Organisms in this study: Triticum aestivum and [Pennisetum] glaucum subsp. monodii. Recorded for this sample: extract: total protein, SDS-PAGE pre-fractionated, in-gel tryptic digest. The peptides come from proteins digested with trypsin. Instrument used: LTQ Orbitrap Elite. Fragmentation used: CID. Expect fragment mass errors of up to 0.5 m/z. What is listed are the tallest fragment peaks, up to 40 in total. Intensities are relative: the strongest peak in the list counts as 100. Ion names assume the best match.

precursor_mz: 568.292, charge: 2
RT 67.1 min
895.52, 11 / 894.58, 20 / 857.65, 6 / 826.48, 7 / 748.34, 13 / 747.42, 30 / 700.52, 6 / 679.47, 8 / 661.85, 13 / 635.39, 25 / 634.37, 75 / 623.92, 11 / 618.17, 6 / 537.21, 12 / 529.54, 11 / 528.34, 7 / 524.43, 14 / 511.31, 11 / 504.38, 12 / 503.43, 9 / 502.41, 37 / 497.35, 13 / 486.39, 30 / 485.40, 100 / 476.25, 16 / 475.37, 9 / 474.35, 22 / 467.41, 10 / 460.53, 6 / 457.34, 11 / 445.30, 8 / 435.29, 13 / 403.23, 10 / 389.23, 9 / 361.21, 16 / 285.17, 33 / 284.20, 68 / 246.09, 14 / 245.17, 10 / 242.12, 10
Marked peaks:
242.12: b3
246.09: y2
361.21: y3
389.23: b4
474.35: a5
476.25: y4
497.35: y9^2
502.41: b5
503.43: b5 M+1
634.37: y6
635.39: y6 M+1
747.42: y7
748.34: y7 M+1
894.58: y8
895.52: y8 M+1
Proposed peptide: AAVFLASDDAR 99%
Mods: none; Molecular formula: C49H78N14O17; Theoretical neutral mass: 1134.5669 Da; Intensity explained: 43%; Backbone bonds with an ion: 7 of 10; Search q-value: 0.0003